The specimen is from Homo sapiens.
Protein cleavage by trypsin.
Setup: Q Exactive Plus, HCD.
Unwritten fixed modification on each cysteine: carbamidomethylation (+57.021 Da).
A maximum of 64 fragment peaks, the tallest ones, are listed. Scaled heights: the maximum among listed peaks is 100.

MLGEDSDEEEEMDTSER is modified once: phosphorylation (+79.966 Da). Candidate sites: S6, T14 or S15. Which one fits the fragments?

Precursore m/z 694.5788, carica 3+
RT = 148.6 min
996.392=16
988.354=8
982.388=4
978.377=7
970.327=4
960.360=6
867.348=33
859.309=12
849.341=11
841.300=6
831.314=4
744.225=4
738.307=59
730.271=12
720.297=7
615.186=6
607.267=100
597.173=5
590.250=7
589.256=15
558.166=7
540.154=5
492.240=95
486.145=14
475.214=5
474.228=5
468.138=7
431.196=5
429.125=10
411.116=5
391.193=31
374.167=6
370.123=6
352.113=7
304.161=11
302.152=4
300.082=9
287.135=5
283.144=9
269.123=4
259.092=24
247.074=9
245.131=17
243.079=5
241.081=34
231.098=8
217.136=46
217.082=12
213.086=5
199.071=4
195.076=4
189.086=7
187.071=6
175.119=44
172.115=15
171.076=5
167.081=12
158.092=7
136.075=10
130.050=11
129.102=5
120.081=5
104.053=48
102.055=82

The modification is located at S6, i.e. MLGEDS[Phospho]DEEEEMDTSER. S6, not T14, is consistent with y4 at 492.240, y5 at 607.267 and y6 at 738.307. Placement on S6 fits y4 at 492.240, y5 at 607.267 and y6 at 738.307; placement on S15 does not.

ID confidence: very strong
Assignments:
- y1, 175.12
- y2, 304.16
- y3, 391.19
- y4, 492.24
- y5, 607.27
- y6, 738.31
- y7, 867.35
- y8, 996.39
- b2, 245.13
- b3, 302.15
- b4, 431.20
- y1-17, 158.09
- y2-17, 287.14
- y3-17, 374.17
- y4-18, 474.23
- y4-17, 475.21
- y5-18, 589.26
- y6-18, 720.30
- y7-18, 849.34
- y8-18, 978.38
- b7-98, 730.27
- b8-98, 859.31
- b9-98, 988.35
- a2, 217.14
- internal TS-18, 171.08
- internal GE, 187.07
- internal TS, 189.09
- internal DT-18, 199.07
- internal DT, 217.08
- internal EE-28, 231.10
- internal EE-18, 241.08
- internal MD, 247.07
- internal EE, 259.09
- imm(E), 102.06
- imm(M), 104.05